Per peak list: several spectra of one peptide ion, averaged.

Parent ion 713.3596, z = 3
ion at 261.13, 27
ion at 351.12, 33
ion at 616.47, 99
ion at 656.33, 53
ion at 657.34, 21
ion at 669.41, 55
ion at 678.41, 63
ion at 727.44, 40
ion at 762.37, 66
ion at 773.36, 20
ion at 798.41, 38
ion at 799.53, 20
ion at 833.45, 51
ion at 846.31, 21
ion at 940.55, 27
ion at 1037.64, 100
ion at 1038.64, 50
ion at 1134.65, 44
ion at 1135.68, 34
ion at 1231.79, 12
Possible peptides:
  AASPQTLS(+79.97)APPPAAAAAPNLGGK, toss-up
  AAS(+79.97)PQTLSAPPPAAAAAPNLGGK, long shot
  AASPQT(+79.97)LSAPPPAAAAAPNLGGK, long shot
The fragments leave the site open.
Peak annotations, taking the likeliest candidate:
ion at 261.13, 27 y3+
ion at 351.12, 33 n/a
ion at 616.47, 99 y14++
ion at 656.33, 53 y7+
ion at 657.34, 21 n/a
ion at 669.41, 55 b7+
ion at 678.41, 63 n/a
ion at 727.44, 40 y8+
ion at 762.37, 66 n/a
ion at 773.36, 20 n/a
ion at 798.41, 38 y9+
ion at 799.53, 20 y9+ iso1
ion at 833.45, 51 n/a
ion at 846.31, 21 n/a
ion at 940.55, 27 y11+
ion at 1037.64, 100 y12+
ion at 1038.64, 50 y12+ iso1
ion at 1134.65, 44 y13+
ion at 1135.68, 34 y13+ iso1
ion at 1231.79, 12 y14+

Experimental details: The sample comes from Zea mays. Precursors were fragmented using HCD. Low-resolution MS/MS; allow 0.5 m/z on fragment masses.